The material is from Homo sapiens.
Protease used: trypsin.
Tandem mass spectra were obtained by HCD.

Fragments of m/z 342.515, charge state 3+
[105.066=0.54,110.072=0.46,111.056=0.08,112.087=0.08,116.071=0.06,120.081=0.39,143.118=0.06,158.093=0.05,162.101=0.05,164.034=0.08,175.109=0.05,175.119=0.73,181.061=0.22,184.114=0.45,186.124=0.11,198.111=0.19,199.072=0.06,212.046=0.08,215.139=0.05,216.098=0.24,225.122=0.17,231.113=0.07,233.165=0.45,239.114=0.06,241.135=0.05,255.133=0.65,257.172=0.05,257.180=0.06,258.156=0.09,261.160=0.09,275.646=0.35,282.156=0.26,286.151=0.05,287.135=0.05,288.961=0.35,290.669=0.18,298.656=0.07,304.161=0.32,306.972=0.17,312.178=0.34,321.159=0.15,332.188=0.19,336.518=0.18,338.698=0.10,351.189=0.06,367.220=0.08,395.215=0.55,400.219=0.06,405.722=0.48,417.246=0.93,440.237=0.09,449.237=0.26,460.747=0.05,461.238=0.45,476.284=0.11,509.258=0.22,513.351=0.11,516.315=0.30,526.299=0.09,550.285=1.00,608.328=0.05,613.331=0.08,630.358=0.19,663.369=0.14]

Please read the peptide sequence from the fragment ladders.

A neutral mass of 1024.523 Da follows from the precursor at m/z 342.515 with charge 3+.

y series read C-terminus first; origin at water plus a proton (19.018):
y1 175.119: +156.101 = R
y2 312.178: +137.059 = H
y3 449.237: +137.059 = H
y4 550.285: +101.048 = T
y5 663.369: +113.084 = L/I
Interval from the last y ion to the full peptide (MH+): 362.16 = a gap of unknown composition

These singly charged ions give only part of the sequence: [362.16]LTHHR. I and L are not distinguished.

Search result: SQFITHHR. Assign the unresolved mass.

362.16 Da is SQF, whose residues add up to 362.159.
Whole peptide: calculated 1024.520 Da, measured 1024.523.

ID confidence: high
What each peak is: {"Imm-H": 110.072, "Imm-R-NH3": 112.087, "Imm-F": 120.081, "y1-NH3": 158.093, "y1": 175.119, "b2-NH3": 199.072, "b2": 216.098, "y3^2+": 225.122, "y4^2+": 275.646, "y2": 312.178, "y5^2+": 332.188, "y6^2+": 405.722, "y3": 449.237, "y7-H2O^2+": 460.747, "y7-NH3^2+": 461.238, "y4": 550.285, "y5": 663.369}